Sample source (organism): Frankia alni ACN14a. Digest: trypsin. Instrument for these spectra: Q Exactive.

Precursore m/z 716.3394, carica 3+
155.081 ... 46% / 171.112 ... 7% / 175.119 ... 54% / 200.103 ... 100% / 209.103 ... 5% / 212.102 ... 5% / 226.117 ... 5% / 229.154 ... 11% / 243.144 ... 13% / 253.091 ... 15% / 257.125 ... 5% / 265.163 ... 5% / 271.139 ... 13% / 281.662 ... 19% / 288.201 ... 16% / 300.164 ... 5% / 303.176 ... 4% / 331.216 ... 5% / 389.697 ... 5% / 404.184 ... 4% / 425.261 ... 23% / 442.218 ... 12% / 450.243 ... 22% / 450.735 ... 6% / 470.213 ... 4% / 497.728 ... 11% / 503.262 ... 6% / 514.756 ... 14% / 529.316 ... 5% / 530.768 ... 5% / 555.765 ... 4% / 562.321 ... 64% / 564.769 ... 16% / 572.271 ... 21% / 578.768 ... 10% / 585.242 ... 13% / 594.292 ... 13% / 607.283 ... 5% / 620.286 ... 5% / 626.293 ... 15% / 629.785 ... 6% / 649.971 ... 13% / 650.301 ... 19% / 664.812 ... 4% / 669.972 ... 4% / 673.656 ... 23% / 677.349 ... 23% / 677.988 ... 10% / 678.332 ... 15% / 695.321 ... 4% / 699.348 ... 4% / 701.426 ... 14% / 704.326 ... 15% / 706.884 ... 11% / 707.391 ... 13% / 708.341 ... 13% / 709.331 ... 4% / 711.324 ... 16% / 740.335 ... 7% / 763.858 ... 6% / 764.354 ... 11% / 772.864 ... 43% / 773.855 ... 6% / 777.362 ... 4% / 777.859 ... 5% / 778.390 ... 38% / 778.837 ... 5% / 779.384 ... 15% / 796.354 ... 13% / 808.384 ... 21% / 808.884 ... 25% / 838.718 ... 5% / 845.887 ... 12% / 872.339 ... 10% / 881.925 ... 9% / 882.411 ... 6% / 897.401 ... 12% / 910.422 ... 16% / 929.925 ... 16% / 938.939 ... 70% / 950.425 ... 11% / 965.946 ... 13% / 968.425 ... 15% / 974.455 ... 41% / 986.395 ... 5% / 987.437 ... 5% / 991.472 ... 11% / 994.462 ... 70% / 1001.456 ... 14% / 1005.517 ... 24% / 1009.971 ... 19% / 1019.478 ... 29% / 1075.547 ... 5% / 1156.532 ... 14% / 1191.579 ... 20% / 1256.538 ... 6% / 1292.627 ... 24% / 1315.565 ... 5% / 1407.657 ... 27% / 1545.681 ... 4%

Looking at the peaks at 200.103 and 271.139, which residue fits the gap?
Peak-to-peak difference 71.036; matches alanine (A), residue mass 71.037.

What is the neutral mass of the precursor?
M = (m/z − 1.00728) × 3 = 2145.996 Da.

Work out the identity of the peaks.
171.112 is int GL, 175.119 is y1, 200.103 is b3, 209.103 is int AH, 243.144 is a4, 253.091 is int HD, 257.125 is int AAGG, 271.139 is b4, 281.662 is y4²⁺, 288.201 is y2, 389.697 is y6²⁺, 425.261 is y3, 503.262 is y9²⁺, 562.321 is y4, 649.971 is y19³⁺, 650.301 is y19³⁺ isotope, 677.349 is y5, 695.321 is y13-H2O²⁺, 704.326 is y13²⁺, 740.335 is b9, 763.858 is y14-H2O²⁺, 764.354 is y14-NH3²⁺, 772.864 is y14²⁺, 778.390 is y6, 808.384 is y15²⁺, 808.884 is y15²⁺ isotope, 881.925 is y16²⁺, 910.422 is y17²⁺, 929.925 is y18-H2O²⁺, 938.939 is y18²⁺, 965.946 is y19-NH3²⁺, 974.455 is y19²⁺, 1001.456 is y20-NH3²⁺, 1005.517 is y9, 1009.971 is y20²⁺, 1191.579 is y11, 1256.538 is b15, 1292.627 is y12, 1407.657 is y13

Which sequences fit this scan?
  GAAAGGFAHDTGEGGLTDHHLR 0.99